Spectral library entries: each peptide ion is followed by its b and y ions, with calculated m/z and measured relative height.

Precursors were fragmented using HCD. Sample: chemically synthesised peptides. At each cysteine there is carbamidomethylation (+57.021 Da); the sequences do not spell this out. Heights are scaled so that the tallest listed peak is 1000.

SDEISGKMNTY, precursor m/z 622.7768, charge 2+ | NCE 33
182.081 (310) y1
203.066 (930) b2
283.129 (160) y2
332.109 (1000) b3
445.193 (90) b4
457.226 (30) y8++
532.240 (40) b10++
656.307 (60) y5
713.329 (230) y6
800.361 (760) y7
848.382 (30) b8
913.445 (130) y8
962.425 (50) b9
1063.472 (60) b10

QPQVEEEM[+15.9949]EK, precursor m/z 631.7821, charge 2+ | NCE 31
147.113 (119) y1
226.119 (75) b2
276.155 (90) y2
354.177 (15) b3
423.191 (164) y3
552.233 (239) y4
567.753 (104) y9++
681.276 (478) y5
810.319 (1000) y6
909.387 (403) y7
1037.446 (224) y8

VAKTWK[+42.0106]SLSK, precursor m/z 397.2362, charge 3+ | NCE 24
147.113 (50) y1
171.113 (50) b2
234.145 (70) y2
347.229 (20) y3
434.261 (130) y4
510.298 (380) y8++
545.816 (1000) y9++
586.335 (20) b5
604.366 (70) y5
790.446 (120) y6
843.472 (10) b7
891.493 (360) y7

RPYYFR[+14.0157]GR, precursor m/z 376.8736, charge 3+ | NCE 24
175.119 (20) y1
232.140 (30) y2
254.161 (30) b2
417.224 (90) b3
438.230 (70) y6++
449.240 (10) b6++
477.751 (30) b7++
486.756 (1000) y7++
580.288 (90) b4
727.356 (10) b5
972.505 (20) y7

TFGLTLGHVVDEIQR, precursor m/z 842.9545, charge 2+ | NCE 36
175.119 (340) y1
249.123 (410) b2
303.178 (110) y2
306.145 (790) b3
416.262 (180) y3
419.229 (90) b4
498.267 (190) y8++
526.778 (70) y9++
545.304 (590) y4
583.320 (70) y10++
660.331 (230) y5
718.896 (70) y13++
759.400 (580) y6
827.441 (120) b8
858.468 (480) y7
995.527 (430) y8
1052.548 (1000) y9
1165.632 (410) y10
1266.680 (450) y11
1436.786 (200) y13

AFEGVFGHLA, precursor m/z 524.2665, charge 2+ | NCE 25
203.139 (30) y2
219.113 (1000) b2
340.198 (70) y3
348.155 (180) b3
397.219 (330) y4
405.177 (110) b4
415.214 (50) y8++
488.748 (30) y9++
504.245 (100) b5
544.288 (460) y5
643.356 (80) y6
700.378 (440) y7
829.420 (330) y8